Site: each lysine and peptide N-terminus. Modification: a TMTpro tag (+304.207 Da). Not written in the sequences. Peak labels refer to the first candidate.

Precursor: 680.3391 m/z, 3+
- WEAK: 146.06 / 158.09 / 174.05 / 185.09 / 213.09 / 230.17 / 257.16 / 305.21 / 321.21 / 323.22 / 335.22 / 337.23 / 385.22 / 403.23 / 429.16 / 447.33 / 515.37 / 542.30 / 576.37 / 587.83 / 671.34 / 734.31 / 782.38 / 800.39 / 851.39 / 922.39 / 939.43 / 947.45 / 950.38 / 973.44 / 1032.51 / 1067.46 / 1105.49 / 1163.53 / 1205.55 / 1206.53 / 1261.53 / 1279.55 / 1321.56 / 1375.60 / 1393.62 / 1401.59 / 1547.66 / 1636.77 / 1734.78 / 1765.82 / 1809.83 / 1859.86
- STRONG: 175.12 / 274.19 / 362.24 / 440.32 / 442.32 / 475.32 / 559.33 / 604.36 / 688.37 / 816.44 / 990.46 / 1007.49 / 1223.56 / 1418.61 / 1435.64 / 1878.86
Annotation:
  175.12 y1
  274.19 y2
  403.23 y3
  559.33 y4
  688.37 y5
  1007.49 y7
  1223.56 y9
  1435.64 y11
  362.24 b1
  475.32 b2
  604.36 b3
  816.44 b5
  1032.51 b7
  1636.77 b11
  1765.82 b12
  158.09 y1-NH3
  257.16 y2-NH3
  385.22 y3-H2O
  542.30 y4-NH3
  671.34 y5-NH3
  800.39 y6-NH3
  990.46 y7-NH3
  1105.49 y8-NH3
  1205.55 y9-H2O
  1206.53 y9-NH3
  1321.56 y10-NH3
  1418.61 y11-NH3
  1547.66 y12-NH3
  447.33 a2
  576.37 a3
  185.09 internal-PD-CO
  213.09 internal-PD
  429.16 internal-PDTD
  305.21 intact tag
Best match: GLEPDTDW[+3.9949]EEREVR [good, 90%]
Modified residues: oxidation to kynurenine on W8
Formula: C80[13C]7H136N22[15N]2O32
Precursor error: +1.3 ppm
Intensity explained: 74%
Bonds covered: 10 of 13
Source protein: Aquaporin-2 (Aqp2, P56402)
Order not fixed by the main ion series: P4-D5, T6-D7, W8-E9

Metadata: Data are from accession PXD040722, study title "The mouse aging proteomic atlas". Material from Mus musculus was analysed. The sample: strain: C57BL/6J; genotype: wild type; mixed in run: ages 6, 15, 24 and 30 months. The proteins underwent trypsin digestion. Instrument: Orbitrap Fusion Lumos.